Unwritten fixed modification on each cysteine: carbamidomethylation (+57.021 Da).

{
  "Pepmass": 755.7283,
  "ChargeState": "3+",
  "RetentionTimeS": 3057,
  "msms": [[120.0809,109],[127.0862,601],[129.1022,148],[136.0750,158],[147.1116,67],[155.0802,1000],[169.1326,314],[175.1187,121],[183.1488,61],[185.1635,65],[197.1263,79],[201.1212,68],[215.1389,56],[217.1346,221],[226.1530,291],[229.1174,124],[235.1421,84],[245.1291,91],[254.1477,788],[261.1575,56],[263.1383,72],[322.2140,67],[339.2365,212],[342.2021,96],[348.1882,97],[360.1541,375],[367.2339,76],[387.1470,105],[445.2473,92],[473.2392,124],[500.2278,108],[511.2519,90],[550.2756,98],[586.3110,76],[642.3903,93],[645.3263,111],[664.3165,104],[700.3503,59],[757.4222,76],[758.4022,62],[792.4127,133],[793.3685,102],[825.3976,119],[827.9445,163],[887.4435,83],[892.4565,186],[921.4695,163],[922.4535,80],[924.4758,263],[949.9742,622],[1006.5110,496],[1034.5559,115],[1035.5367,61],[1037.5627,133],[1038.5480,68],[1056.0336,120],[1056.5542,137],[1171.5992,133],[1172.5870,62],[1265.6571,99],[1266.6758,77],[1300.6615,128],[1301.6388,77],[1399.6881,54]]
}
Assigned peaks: 120.0809 -> immonium F, 127.0862 -> a2+, 155.0802 -> b2+, 169.1326 -> internal PV-CO, 175.1187 -> y1+, 197.1263 -> internal PV, 201.1212 -> internal ID-CO, 226.1530 -> a3+, 229.1174 -> internal ID, 254.1477 -> b3+, 339.2365 -> a4+, 342.2021 -> internal LVE, 367.2339 -> b4+, 387.1470 -> internal DEAA, 550.2756 -> y4+, 586.3110 -> y9++, 664.3165 -> y5+, 700.3503 -> y11++, 792.4127 -> y13++, 793.3685 -> y6+, 827.9445 -> y14++, 892.4565 -> y15++, 921.4695 -> y7+, 949.9742 -> y16++, 1006.5110 -> y17++, 1034.5559 -> y8+, 1056.0336 -> y18++, 1171.5992 -> y9+, 1300.6615 -> y10+, 1399.6881 -> y11+
Match: GPVIDEAALVEHLKENPMFR (prob. 0.99)
Molecular formula: C101H161N27O30S; Theoretical neutral mass: 2264.1623 Da; Precursor mass error: +0.3 ppm; Share of listed intensity explained: 65%; Bonds covered: 15 of 19; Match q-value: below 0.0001; Observed mass: 2264.163 Da

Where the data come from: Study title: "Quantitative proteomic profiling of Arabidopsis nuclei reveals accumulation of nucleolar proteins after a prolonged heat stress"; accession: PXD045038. Sample origin: Arabidopsis thaliana. Percoll-gradient nuclei isolation from seedlings; nuclear proteins stacked in SDS-PAGE gel, in-gel trypsin digestion; nanoAcquity nanoLC coupled to Q Exactive Plus, data-dependent acquisition, label-free XIC quantification (Proline). Conditions of this sample: strain: Col-0; material: seedling nuclei; time: 15-day-old seedlings; medium: MS medium with 1% sucrose; extract: nuclear protein extract. The proteins were cleaved with trypsin. Spectrometer: Q Exactive Plus.